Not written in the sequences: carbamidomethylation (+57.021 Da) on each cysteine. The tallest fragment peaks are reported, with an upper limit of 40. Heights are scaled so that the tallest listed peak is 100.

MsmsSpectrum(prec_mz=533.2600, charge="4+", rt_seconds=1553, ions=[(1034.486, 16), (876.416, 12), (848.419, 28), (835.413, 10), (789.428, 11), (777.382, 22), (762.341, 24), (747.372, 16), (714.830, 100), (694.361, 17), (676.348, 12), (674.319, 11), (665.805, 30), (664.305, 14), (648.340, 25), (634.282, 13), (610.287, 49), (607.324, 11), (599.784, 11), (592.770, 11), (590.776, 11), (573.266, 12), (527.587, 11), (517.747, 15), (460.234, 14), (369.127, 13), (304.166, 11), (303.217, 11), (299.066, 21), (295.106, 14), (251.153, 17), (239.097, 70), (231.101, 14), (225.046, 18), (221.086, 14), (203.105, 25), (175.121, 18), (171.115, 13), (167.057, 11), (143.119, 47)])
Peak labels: 175.121 -> y1, 303.217 -> y2, 648.340 -> y5, 777.382 -> y6, 848.419 -> y7, 460.234 -> y8 2+, 1034.486 -> y9, 517.747 -> y9 2+, 610.287 -> y11 2+, 674.319 -> y12 2+, 251.153 -> b2, 573.266 -> y10-NH3 2+, 665.805 -> y12-NH3 2+, 607.324 -> b6-H2O, 304.166 -> b6-H2O 2+, 694.361 -> b7-H2O
Peptide matches: {"LHTSVSSAQGQDAAQ(+0.98)SEEKR": 0.99}
Modified residues: deamidation on Q15
Bonds covered: 10 of 19
Protein match: Cornulin (CRNN, Q9UBG3)
Protein's organism: Homo sapiens
Observed mass: 2129.011 Da
Residues the ladder does not order: L1-H2, T3-A8, G10-Q11, S16-E18

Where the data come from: Sampled organism(s): Homo sapiens. For these spectra the fragmentation method was HCD.